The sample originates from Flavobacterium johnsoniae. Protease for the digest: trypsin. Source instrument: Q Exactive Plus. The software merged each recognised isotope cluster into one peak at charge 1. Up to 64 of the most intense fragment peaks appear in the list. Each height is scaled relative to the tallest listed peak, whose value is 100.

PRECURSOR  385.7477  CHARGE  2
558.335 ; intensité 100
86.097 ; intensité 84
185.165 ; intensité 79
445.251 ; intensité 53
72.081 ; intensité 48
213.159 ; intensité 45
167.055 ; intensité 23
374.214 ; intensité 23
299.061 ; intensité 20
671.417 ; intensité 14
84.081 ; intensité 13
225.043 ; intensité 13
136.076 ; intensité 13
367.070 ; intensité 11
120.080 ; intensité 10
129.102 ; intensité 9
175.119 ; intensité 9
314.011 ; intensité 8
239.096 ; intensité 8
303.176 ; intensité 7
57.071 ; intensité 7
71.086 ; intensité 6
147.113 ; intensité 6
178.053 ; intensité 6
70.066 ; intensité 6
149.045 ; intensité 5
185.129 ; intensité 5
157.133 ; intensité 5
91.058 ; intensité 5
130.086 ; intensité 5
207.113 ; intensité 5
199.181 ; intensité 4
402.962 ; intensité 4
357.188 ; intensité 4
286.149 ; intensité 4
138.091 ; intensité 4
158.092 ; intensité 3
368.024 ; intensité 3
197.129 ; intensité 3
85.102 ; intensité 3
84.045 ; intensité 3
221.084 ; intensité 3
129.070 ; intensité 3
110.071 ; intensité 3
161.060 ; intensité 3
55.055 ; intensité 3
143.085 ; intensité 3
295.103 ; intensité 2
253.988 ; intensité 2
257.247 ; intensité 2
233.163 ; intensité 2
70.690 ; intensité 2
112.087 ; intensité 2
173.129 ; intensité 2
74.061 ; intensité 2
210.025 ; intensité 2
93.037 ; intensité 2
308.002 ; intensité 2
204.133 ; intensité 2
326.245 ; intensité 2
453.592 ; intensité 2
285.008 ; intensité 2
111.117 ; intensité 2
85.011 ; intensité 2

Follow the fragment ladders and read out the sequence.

From precursor m/z 385.7477 and charge 2+, the neutral mass comes to 769.481 Da.

y ions in order from the C-terminus, measured from water plus a proton (19.018):
y1 175.119: +156.101 = R
y 303.176: +128.057 = a gap that could be Q, or A + G
y 374.214: +71.038 = A
y 445.251: +71.037 = A
y 558.335: +113.084 = L/I
y 671.417: +113.082 = L/I
MH+ - last y ion: 99.07 = V

b fragments, read from the N-terminus, starting with one proton (1.007):
b2 213.159: +212.152 = a gap that could be L/I + V
b3 326.245: +113.086 = L/I

Result: VLLAA{128.057}R, incomplete where a mass is shown. L stands for leucine or isoleucine, which have the same mass.

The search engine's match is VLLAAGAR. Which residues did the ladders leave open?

The gap of 128.057 is GA, calculated 128.059.
Its calculated mass is 769.481 Da, and the precursor gives 769.481.

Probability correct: 99%
Identified fragments: 72.081 Imm-V, 86.097 Imm-L/I, 112.087 Imm-R-NH3, 157.133 internal LA-CO, 158.092 y1-NH3, 175.119 y1, 185.129 internal LA, 185.165 a2, 213.159 b2, 286.149 y3-NH3, 303.176 y3, 326.245 b3, 357.188 y4-NH3, 374.214 y4, 445.251 y5, 558.335 y6, 671.417 y7